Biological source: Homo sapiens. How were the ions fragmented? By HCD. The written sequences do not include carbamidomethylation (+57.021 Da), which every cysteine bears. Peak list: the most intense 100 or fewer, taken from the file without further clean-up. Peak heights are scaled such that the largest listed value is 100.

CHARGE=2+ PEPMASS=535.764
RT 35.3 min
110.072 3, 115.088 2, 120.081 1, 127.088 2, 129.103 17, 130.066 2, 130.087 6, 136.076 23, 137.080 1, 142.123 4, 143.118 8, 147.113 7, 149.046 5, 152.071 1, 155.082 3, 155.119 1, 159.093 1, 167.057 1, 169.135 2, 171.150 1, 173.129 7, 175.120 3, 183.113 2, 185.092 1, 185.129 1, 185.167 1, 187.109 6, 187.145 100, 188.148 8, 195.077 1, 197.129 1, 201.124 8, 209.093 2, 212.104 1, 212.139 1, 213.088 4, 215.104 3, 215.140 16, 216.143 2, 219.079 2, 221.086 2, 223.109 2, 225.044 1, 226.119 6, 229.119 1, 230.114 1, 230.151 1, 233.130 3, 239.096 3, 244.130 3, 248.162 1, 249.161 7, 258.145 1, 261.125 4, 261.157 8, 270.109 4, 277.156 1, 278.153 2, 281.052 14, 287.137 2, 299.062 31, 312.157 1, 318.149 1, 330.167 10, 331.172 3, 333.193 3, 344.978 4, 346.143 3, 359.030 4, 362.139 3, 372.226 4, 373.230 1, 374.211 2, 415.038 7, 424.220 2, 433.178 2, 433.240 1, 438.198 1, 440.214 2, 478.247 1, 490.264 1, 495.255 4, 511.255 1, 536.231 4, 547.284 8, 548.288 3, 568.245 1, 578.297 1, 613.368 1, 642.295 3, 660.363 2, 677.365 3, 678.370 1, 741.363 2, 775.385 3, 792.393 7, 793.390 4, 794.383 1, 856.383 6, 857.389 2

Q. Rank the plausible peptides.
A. TLDVM[Oxidation]AYNK 99%

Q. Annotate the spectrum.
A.
- y1-H2O, 129.103
- y1-NH3, 130.087
- immonium Y, 136.076
- immonium Y isotope, 137.080
- y1, 147.113
- int. DV-CO, 187.109
- a2, 187.145
- a2 isotope, 188.148
- b2-H2O, 197.129
- int. LD-CO, 201.124
- int. DV, 215.104
- b2, 215.140
- b2 isotope, 216.143
- int. M[Oxidation]A, 219.079
- int. LD, 229.119
- y2-NH3, 244.130
- y2, 261.157
- b3-H2O, 312.157
- int. VM[Oxidation]A, 318.149
- b3, 330.167
- b3 isotope, 331.172
- int. DVM[Oxidation], 362.139
- y3, 424.220
- int. DVM[Oxidation]A, 433.178
- y4, 495.255
- y5-CH4SO, 578.297
- y5, 642.295
- y6-CH4SO, 677.365
- y6-CH4SO isotope, 678.370
- y6, 741.363
- y7-CH4SO, 792.393
- y7-CH4SO isotope, 793.390
- y7, 856.383
- y7 isotope, 857.389

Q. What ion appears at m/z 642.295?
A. The signal at m/z 642.295 is annotated y5: the last 5 residues (MAYNK), charge 1+.